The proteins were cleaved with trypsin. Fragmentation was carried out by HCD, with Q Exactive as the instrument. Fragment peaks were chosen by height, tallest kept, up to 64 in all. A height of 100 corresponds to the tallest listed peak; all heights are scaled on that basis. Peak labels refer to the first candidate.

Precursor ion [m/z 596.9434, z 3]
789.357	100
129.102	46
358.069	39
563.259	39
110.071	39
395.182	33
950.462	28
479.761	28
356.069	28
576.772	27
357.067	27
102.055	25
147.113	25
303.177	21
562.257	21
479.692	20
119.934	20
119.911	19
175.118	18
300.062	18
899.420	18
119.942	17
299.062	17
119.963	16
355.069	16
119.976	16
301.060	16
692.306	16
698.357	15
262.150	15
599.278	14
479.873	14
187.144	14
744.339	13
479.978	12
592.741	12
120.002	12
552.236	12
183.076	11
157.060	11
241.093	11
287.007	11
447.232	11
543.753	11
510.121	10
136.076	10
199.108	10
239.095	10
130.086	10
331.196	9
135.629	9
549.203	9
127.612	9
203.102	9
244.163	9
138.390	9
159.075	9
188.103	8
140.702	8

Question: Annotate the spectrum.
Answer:
789.357  y6+
563.259  y4+
395.182  y6++
102.055  imm(E)
303.177  y2+
175.118  y1+
899.420  b9+
692.306  y5+
698.357  b7+
599.278  b6+

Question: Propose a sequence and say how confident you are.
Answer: KGNPDSVSNTPEMEQR, 99%